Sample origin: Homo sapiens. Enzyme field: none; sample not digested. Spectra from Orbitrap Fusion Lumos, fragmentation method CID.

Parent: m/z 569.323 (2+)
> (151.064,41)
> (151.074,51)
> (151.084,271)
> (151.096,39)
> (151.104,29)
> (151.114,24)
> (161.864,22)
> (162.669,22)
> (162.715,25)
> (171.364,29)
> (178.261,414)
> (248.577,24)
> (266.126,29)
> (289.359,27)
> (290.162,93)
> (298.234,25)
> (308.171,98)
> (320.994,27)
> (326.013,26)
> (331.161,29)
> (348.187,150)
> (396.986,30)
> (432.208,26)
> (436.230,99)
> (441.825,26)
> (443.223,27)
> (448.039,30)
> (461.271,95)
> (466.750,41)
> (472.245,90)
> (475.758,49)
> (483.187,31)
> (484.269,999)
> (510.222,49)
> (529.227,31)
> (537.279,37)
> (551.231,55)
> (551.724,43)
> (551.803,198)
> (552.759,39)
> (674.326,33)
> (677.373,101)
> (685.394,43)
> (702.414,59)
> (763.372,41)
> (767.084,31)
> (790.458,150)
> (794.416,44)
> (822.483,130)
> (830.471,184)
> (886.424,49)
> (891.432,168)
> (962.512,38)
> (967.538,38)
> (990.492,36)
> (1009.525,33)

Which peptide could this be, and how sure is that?
#1 AVHQQILSNK, very strong

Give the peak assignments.
484.269: y8^2+, 830.471: y7, 348.187: y3, 790.458: b7, 677.373: b6, 436.230: b4, 308.171: b3, 461.271: y4, 290.162: b3-H2O, 702.414: y6, 475.758: y8-NH3^2+, 685.394: y6-NH3, 967.538: y8, 331.161: y3-NH3, 266.126: internal HQ

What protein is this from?
Nucleoside diphosphate kinase 6 (NME6, O75414), residues 31 to 40.